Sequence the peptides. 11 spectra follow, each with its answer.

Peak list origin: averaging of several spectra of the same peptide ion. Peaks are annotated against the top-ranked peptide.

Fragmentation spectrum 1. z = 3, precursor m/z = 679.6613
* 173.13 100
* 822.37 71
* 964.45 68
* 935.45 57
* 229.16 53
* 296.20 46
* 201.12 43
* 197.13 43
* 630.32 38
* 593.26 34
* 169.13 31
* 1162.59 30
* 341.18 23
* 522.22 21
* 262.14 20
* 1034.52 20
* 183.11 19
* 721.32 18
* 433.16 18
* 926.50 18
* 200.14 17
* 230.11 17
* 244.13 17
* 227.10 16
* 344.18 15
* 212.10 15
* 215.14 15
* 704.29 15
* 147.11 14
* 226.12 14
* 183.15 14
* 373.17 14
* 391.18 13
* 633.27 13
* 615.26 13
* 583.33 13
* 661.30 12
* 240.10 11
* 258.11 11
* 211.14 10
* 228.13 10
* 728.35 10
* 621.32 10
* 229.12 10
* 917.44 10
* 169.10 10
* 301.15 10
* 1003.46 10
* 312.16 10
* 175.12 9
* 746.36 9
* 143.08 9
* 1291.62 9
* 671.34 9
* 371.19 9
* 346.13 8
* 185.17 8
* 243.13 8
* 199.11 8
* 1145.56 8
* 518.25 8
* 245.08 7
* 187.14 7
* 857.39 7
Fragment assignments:
147.11 y1
173.13 a2
183.11 b2-H2O
187.14 internal LT-CO
197.13 internal LT-H2O
200.14 internal QV-CO
201.12 b2
212.10 internal TQ-H2O
215.14 internal LT
228.13 internal QV
229.12 internal DI
230.11 internal TQ
240.10 internal EQ-H2O
243.13 internal IE
244.13 y2-H2O
245.08 internal ED
258.11 internal EQ
262.14 y2
301.15 internal TQA
346.13 internal TED
371.19 b4-H2O
373.17 y3-H2O
391.18 y3
433.16 internal STED
518.25 b5
522.22 y4
593.26 y5
615.26 b6-H2O
633.27 b6
704.29 y6-NH3
721.32 y6
728.35 b7-H2O
746.36 b7
822.37 y7
857.39 b8-H2O
917.44 y8-H2O
935.45 y8
1003.46 b9
1034.52 y9
1145.56 y10-NH3
1162.59 y10
1291.62 y11
Best candidate: SLSTEDIEQVLTQAMEDK
Conf.: confident
Calculated mass: 2035.9620 Da

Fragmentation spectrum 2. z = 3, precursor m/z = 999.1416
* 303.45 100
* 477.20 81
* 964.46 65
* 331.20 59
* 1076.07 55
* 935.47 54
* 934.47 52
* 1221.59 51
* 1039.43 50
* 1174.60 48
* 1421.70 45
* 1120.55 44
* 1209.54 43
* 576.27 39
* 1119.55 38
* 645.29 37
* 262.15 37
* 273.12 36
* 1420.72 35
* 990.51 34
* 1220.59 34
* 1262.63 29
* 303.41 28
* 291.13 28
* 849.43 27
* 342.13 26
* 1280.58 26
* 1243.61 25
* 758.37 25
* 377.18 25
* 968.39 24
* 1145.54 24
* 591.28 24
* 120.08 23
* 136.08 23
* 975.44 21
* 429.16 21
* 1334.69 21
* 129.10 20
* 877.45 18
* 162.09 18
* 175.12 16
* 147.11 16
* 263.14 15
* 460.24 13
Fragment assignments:
120.08 imm F
175.12 y1
262.15 y2
342.13 internal PDE
377.18 y3
429.16 internal SPDE
849.43 b7
964.46 b8
968.39 y8
975.44 y9-CH4SO
1039.43 y9
1145.54 y11-CH4SO
1174.60 b10
1209.54 y11
1243.61 b11-H2O
1280.58 y12
Best candidate: RGFNNFIDPISPDELAGLAM[Oxidation]ESEVDSR
Conf.: probable
Calculated mass: 2994.4029 Da

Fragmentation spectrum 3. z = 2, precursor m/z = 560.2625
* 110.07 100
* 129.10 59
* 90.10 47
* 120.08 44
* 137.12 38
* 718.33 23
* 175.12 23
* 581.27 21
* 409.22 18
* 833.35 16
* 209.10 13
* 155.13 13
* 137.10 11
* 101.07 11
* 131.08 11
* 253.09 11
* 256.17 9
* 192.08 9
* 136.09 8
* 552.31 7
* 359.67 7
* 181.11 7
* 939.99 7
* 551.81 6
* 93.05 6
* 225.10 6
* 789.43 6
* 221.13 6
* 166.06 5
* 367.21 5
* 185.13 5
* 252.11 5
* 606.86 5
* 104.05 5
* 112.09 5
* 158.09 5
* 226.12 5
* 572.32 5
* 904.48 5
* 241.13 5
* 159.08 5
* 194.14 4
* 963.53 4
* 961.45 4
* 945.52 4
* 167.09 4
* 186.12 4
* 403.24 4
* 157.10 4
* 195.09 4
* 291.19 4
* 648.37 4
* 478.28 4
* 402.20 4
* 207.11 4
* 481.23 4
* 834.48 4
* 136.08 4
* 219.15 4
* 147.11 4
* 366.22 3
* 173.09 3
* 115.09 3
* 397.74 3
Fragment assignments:
110.07 imm H
112.09 imm R-NH3
120.08 imm F
131.08 a2
158.09 y1-NH3
159.08 b2
167.09 internal HG-CO
175.12 y1
195.09 internal HG
225.10 internal DH-CO
253.09 internal DH
359.67 y6++
402.20 b4
409.22 y3
481.23 y8++
581.27 y5
718.33 y6
833.35 y7
961.45 y8
Best candidate: SAKDHGDSFR
Conf.: confident
Calculated mass: 1118.5105 Da

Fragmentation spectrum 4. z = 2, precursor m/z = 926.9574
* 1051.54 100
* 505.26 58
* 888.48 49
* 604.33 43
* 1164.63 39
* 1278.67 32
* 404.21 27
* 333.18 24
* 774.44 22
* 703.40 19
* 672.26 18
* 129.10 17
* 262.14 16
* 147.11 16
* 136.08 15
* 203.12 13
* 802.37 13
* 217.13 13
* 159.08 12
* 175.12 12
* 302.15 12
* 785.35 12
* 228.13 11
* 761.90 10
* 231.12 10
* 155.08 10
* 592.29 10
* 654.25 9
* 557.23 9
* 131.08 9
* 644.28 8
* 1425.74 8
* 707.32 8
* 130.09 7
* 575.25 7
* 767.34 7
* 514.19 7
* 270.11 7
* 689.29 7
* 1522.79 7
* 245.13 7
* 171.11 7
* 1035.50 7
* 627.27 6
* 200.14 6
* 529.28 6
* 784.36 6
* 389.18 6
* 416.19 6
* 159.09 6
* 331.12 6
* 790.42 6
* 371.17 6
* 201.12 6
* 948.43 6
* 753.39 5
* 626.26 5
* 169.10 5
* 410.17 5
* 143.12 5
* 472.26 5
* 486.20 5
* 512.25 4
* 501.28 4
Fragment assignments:
129.10 y1-H2O
130.09 y1-NH3
131.08 a2
136.08 imm Y
143.12 internal AV-CO
147.11 y1
155.08 internal GP
159.08 b2
171.11 internal AV
200.14 internal NL-CO
201.12 internal VT
217.13 internal PF-CO
228.13 internal NL
245.13 internal PF
262.14 y2
270.11 internal DGP
302.15 internal GPF
331.12 b4
333.18 y3
404.21 y4
410.17 b5-H2O
416.19 internal GPFN
472.26 internal PFNL
505.26 y5
557.23 b6-H2O
575.25 b6
604.33 y6
672.26 b7-NH3
689.29 b7
703.40 y7
753.39 y14-NH3++
761.90 y14++
774.44 y8
784.36 b8-H2O
785.35 b8-NH3
790.42 y15++
802.37 b8
888.48 y9
1051.54 y10
1164.63 y11
1278.67 y12
1425.74 y13
1522.79 y14
Best candidate: SADGPFNLYNAVVTAADK
Conf.: confident
Calculated mass: 1851.9003 Da

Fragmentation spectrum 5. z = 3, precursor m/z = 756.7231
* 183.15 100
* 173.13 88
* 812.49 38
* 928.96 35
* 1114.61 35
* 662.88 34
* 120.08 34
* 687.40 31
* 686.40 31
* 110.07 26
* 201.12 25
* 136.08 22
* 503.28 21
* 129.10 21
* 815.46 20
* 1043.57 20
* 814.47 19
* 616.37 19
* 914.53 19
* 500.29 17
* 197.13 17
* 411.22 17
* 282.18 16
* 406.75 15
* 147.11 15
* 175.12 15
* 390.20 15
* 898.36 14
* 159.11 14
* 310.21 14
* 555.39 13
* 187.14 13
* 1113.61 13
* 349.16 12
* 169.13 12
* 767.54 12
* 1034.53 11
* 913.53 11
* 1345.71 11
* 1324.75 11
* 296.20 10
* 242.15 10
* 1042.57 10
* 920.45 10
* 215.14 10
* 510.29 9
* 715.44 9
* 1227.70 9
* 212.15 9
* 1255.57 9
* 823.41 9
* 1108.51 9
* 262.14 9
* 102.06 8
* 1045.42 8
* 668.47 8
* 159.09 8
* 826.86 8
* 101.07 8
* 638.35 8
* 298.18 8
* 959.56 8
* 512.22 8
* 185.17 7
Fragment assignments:
101.07 imm Q
110.07 imm H
120.08 imm F
129.10 y1-H2O
136.08 imm Y
147.11 y1
173.13 a2
201.12 b2
262.14 y2
298.18 b3
310.21 internal PVI
390.20 y3
406.75 y7++
503.28 y4
616.37 y5
715.44 y6
812.49 y7
823.41 y14++
920.45 y16-H2O++
959.56 y8
1034.53 y18++
1345.71 y12
Best candidate: SLPIPN[Deamidated]HYGVDDFPVIIQDK
Conf.: confident
Calculated mass: 2267.1474 Da

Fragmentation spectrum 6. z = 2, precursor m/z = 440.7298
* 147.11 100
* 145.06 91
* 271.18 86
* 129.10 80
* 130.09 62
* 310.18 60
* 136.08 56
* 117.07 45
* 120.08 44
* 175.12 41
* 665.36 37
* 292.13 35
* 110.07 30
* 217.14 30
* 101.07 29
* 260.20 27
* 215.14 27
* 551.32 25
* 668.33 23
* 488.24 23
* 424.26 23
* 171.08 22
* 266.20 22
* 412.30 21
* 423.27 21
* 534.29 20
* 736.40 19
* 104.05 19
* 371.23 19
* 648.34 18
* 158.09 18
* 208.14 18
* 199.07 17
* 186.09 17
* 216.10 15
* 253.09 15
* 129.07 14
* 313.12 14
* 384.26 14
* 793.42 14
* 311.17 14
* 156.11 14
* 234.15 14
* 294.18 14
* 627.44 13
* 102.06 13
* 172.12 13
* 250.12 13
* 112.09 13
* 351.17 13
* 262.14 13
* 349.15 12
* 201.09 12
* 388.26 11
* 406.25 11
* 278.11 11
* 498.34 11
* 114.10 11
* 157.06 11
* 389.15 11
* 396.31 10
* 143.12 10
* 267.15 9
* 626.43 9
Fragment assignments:
101.07 imm Q
117.07 a2
129.10 y1-H2O
130.09 y1-NH3
136.08 imm Y
145.06 b2
147.11 y1
216.10 b3
260.20 y2
313.12 b4-NH3
349.15 internal ANY
371.23 y3-NH3
388.26 y3
534.29 y4-NH3
551.32 y4
648.34 y5-NH3
665.36 y5
736.40 y6
793.42 y7
Best candidate: SGANYQIK
Conf.: confident
Calculated mass: 879.4450 Da

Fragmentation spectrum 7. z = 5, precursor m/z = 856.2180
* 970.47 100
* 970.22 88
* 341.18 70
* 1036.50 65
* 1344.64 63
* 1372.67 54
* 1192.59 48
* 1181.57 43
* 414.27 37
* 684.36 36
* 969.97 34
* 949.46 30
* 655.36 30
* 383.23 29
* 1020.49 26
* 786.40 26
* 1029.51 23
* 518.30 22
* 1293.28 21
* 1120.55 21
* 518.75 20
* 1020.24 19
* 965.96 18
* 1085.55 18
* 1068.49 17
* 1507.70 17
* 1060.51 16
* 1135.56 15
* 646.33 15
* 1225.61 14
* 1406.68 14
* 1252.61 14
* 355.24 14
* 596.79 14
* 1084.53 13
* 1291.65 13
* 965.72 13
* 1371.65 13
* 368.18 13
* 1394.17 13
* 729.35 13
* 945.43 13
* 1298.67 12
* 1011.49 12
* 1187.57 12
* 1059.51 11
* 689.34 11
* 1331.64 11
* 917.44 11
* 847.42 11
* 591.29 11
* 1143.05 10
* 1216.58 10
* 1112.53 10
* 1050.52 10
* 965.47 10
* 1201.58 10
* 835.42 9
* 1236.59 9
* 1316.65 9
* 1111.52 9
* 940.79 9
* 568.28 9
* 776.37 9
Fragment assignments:
383.23 b4-H2O
518.30 y5
518.75 y9++
568.28 y10++
596.79 y11++
646.33 y12++
655.36 y6
786.40 y7
949.46 y8
1011.49 b18-NH3++
1036.50 y9
1084.53 y20++
1135.56 y10
1192.59 y11
1201.58 y22++
1291.65 y12
1344.64 b37+++
1406.68 y13
Best candidate: SISIPDQDRFWLSAGTTYAFNKDASVDVGVSYMHGQSVK
Conf.: probable
Calculated mass: 4276.0535 Da

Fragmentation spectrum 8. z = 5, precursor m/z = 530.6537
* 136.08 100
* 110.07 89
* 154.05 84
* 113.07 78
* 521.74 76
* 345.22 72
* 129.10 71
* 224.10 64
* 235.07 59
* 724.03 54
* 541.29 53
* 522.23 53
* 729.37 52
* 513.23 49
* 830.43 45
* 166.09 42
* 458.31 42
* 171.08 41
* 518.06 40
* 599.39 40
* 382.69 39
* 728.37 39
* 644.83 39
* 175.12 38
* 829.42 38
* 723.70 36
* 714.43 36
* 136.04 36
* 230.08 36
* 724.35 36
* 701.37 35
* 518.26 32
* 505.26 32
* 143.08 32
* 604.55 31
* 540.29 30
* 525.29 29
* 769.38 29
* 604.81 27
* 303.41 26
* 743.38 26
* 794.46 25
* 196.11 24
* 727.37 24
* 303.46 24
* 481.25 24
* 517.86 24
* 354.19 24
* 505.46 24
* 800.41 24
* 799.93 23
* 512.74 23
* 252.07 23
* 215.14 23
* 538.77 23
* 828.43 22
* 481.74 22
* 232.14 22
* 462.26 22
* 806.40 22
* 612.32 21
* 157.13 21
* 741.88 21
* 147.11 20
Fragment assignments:
110.07 imm H
136.08 imm Y
171.08 b2-CH4SO
175.12 y1
232.14 y2
235.07 b2
345.22 y3
354.19 y10+++
458.31 y4
462.26 y9++
517.86 parent-CH4SO^5
518.06 parent-CH4SO^5 13C
518.26 parent-CH4SO^5 13C2
612.32 y11++
723.70 y20+++
724.03 y20+++ 13C
741.88 y14++
794.46 y8
806.40 y15++
Best candidate: SM[Oxidation]VM[Oxidation]TEAQKESTAYHEAGHAIIGR
Conf.: confident
Calculated mass: 2648.2323 Da

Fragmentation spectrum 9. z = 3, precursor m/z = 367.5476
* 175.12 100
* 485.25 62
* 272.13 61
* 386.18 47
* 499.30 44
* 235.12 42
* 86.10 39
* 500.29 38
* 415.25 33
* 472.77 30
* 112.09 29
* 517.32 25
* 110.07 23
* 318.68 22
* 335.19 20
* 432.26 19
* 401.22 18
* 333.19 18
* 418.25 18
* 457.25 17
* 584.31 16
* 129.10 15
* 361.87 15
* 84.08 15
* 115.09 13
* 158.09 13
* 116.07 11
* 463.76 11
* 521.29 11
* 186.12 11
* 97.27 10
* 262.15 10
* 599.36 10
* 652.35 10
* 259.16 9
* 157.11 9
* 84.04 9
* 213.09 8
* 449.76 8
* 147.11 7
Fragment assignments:
112.09 imm R-NH3
157.11 y1-H2O
158.09 y1-NH3
175.12 y1
259.16 y4++
272.13 b2
333.19 b6-H2O++
361.87 parent-NH3+++
386.18 b3
401.22 y3-NH3
415.25 y7++
418.25 y3
457.25 a4
463.76 b8++
472.77 y8++
485.25 b4
500.29 y4-NH3
517.32 y4
584.31 b5
599.36 y5-NH3
Best candidate: RN[Deamidated]NVVVSRR
Conf.: confident
Calculated mass: 1099.6210 Da

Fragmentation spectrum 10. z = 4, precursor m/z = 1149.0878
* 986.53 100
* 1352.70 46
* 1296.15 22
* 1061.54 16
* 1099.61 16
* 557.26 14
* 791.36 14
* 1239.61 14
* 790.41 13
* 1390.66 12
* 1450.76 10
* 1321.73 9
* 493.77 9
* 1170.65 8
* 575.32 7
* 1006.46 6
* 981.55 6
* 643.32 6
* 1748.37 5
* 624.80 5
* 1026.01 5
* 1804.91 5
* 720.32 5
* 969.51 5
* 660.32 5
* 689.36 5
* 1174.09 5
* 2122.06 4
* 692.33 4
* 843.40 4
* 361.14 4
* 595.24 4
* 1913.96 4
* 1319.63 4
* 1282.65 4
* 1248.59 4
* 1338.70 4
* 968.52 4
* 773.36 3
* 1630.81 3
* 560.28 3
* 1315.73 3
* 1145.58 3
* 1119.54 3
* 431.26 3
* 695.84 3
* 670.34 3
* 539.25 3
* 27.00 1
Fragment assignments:
361.14 internal TSGD
431.26 y5
493.77 y11++
557.26 internal PVTSGD
560.28 b10++
575.32 y7
624.80 b11++
643.32 b6
660.32 b12++
689.36 y8
695.84 b13++
790.41 y9
843.40 b8
968.52 y11-H2O
969.51 y11-NH3
986.53 y11
1006.46 b9
1026.01 b19++
1061.54 b20++
1099.61 y12
1119.54 b10
1145.58 b22++
1170.65 y13
1174.09 b23++
1239.61 b24++
1248.59 b11
1296.15 b25++
1319.63 b12
1352.70 b26++
1390.66 b13
1450.76 b28++
1630.81 b32++
1913.96 b18
2122.06 b20
Best candidate: RQVSGDEAYLEAAPLAELHAPAGMILPVTSGDYAIPVTNGSGAVGK
Conf.: confident
Calculated mass: 4592.3221 Da

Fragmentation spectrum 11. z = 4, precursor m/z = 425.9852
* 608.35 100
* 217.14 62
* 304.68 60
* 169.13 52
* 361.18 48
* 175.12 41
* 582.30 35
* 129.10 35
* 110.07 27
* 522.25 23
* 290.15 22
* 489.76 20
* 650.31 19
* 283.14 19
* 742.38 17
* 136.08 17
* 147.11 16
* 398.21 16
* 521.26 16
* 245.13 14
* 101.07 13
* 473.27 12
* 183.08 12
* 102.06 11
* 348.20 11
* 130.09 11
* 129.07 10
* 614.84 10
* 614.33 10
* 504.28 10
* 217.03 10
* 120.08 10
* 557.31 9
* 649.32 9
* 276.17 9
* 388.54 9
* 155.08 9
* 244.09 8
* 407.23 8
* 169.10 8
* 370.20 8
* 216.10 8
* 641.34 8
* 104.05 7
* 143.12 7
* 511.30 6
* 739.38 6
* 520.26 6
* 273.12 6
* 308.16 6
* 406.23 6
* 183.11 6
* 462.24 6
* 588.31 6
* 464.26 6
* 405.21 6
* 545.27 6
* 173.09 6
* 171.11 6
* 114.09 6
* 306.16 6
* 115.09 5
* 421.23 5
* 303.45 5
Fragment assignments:
101.07 imm Q
110.07 imm H
175.12 y1
216.10 b2
273.12 y2-NH3
283.14 internal PAN
290.15 y2
348.20 b9+++
361.18 y3
464.26 b8-H2O++
473.27 b8++
504.28 internal HKHT
557.31 b10++
588.31 y5
614.33 b11++
614.84 b11++ 13C
641.34 y6-H2O
739.38 y7-NH3
Best candidate: SQIHKHTIPANIADR
Conf.: confident
Calculated mass: 1699.9118 Da

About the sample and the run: The sample under study is from Escherichia coli. Fragmentation technique: HCD.